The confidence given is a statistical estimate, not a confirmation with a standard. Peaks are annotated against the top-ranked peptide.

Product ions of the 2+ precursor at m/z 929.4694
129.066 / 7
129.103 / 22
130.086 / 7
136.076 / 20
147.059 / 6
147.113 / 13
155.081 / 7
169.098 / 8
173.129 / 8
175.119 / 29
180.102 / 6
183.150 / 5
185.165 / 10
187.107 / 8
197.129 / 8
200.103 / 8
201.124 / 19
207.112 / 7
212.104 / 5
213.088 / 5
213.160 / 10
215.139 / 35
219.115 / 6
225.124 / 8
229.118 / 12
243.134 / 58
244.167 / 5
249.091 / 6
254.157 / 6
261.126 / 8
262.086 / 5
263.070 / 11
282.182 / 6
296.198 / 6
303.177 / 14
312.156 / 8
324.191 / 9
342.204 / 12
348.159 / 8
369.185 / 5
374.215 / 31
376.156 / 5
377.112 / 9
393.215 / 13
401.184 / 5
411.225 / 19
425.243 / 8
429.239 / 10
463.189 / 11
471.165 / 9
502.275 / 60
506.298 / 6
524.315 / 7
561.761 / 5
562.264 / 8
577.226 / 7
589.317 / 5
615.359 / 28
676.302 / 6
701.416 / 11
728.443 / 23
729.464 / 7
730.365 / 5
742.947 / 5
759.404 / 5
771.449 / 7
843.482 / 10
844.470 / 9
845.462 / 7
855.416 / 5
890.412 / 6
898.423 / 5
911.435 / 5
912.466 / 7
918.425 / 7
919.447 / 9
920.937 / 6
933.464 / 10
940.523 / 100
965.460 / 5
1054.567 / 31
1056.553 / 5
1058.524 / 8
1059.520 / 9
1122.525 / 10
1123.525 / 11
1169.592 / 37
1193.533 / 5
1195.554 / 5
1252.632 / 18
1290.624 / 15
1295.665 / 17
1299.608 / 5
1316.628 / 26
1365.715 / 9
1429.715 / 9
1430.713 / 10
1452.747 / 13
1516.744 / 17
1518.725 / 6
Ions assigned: 175.119 [y1 +R], 303.177 [y2 +Q], 374.215 [y3 +A], 502.275 [y4 +Q], 615.359 [y5 +I], 728.443 [y6 +L], 940.523 [y8 +PD], 1054.567 [y9 +N], 1169.592 [y10 +D], 1316.628 [y11 +M(ox)], 1429.715 [y12 +L], 1516.744 [y13 +S], 243.134 [b2 +EL], 342.204 [b3 +V], 429.239 [b4 +S], 918.425 [b8], 1252.632 [y11-CH4SO], 1299.608 [y11-NH3], 1365.715 [y12-CH4SO], 1452.747 [y13-CH4SO], 225.124 [b2-H2O], 324.191 [b3-H2O], 411.225 [b4-H2O], 524.315 [b5-H2O], 215.139 [a2], 169.098 [VS-H2O internal], 173.129 [SL-CO internal], 185.165 [LV-CO internal], 187.107 [VS internal], 200.103 [QA internal], 201.124 [SL internal], 212.104 [NP internal], 213.088 [PD internal], 213.160 [LV internal], 229.118 [DL internal], 261.126 [LM(ox) internal], 263.070 [M(ox)D internal], 348.159 [SLM(ox) internal], 376.156 [LM(ox)D internal], 377.112 [M(ox)DN internal], 463.189 [SLM(ox)D internal], 1430.713 [y12 isotope]
Proposed peptide: ELVSLM(ox)DNPDLIQAQR (very strong, 99%)
Mods: oxidation on M6; Bonds covered: 13 of 15; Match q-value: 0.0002; Protein's organism: Ectocarpus siliculosus; Neutral mass: 1856.924 Da; Residues the ladder does not order: E1-L2, P9-D10

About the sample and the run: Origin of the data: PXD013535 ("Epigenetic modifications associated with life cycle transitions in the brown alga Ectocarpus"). The specimen is from Ectocarpus siliculosus. Sample details: strain: Ec32; material: histones from isolated nuclei; extract: acid-extracted histones, SDS-PAGE gel band, protease digest. The proteins had been digested by trypsin. Precursors were fragmented using HCD; instrument: Q Exactive HF-X.